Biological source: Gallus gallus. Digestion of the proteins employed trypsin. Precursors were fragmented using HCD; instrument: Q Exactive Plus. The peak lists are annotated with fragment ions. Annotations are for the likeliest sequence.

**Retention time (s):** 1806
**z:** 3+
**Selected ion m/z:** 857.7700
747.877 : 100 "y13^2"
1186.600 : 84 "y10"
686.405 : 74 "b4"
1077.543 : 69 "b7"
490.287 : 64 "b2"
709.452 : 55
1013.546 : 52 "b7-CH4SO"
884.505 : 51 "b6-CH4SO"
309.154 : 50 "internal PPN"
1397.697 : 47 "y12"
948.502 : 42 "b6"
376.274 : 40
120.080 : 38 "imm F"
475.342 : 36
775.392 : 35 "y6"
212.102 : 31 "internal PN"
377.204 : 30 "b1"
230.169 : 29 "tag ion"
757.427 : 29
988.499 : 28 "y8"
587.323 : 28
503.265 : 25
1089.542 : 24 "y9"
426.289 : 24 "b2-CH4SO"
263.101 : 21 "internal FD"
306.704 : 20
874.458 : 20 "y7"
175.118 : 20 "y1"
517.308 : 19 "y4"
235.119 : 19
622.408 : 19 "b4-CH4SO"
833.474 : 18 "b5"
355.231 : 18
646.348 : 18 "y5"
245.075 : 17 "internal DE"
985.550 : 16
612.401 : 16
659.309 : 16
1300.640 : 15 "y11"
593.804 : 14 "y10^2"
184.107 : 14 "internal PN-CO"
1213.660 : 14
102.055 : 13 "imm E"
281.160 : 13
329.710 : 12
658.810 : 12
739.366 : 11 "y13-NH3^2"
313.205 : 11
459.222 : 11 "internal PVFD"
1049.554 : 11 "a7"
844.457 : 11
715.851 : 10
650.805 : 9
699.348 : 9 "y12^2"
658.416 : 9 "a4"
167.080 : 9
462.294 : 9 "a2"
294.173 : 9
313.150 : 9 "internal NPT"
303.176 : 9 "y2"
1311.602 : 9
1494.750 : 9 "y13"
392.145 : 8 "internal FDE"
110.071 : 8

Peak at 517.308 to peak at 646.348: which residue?
The gap comes to 129.040. The residue that fits is glutamate (E), residue mass 129.043.

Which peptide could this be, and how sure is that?
#1 [TMT6plex]-M[Oxidation]LPVFDEPPNPTNVEETLQR (firm, 99%)

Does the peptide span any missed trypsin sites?
Zero missed sites.

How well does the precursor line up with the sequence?
Calculated m/z 857.7703 implies an error of -0.3 ppm.